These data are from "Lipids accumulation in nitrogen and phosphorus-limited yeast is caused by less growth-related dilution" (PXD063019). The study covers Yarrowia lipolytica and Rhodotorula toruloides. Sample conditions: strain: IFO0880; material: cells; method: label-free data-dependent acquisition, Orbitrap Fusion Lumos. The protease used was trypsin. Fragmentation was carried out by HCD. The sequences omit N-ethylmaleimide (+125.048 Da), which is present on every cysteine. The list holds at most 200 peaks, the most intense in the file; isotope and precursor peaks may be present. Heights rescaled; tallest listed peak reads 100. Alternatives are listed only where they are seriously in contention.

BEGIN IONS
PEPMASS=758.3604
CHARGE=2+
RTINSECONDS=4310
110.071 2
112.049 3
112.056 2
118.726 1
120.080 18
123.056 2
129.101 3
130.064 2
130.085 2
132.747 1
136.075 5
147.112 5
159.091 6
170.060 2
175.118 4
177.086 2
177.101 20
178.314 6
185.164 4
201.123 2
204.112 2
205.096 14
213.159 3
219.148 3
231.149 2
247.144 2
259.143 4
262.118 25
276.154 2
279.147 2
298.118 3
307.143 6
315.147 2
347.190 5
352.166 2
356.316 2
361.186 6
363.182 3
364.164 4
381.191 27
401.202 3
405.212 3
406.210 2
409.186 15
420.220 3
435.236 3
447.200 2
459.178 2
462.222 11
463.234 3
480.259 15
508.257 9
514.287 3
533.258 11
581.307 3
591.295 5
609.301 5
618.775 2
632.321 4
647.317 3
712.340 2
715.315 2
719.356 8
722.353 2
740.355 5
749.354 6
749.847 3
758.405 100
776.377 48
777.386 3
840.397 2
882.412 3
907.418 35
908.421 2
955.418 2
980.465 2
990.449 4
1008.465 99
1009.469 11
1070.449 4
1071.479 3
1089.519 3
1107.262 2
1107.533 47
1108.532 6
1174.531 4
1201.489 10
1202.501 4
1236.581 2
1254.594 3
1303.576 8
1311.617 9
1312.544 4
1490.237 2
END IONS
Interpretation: GFGFVTMGSVADAEK, very strong
Molecular formula: C67H102N16O22S
Explained intensity: 66%
Bonds covered: 13 of 14
Observed mass: 1514.706 Da
Order not shown by the fragments: G1-F2
Ion assignments:
immonium F: 120.080
y1-H2O: 129.101
y1-NH3: 130.085
y1: 147.112
a2: 177.101
internal VT: 201.123
b2: 205.096
internal FV-CO: 219.148
internal FV: 247.144
b3: 262.118
y2: 276.154
y3: 347.190
internal FGF: 352.166
a4: 381.191
internal GFVT: 405.212
b4: 409.186
y4: 462.222
a5: 480.259
b5: 508.257
y5: 533.258
a6: 581.307
b6-H2O: 591.295
b6: 609.301
y6: 632.321
y13-H2O^2: 647.317
y7: 719.356
b7: 740.355
precursor-H2O^2: 749.354
precursor-NH3^2: 749.847
y8: 776.377
y8+i: 777.386
y9: 907.418
y9+i: 908.421
y10-H2O: 990.449
y10: 1008.465
y10+i: 1009.469
y11-H2O: 1089.519
y11: 1107.533
y11+i: 1108.532
y12-H2O: 1236.581
y12: 1254.594
y13: 1311.617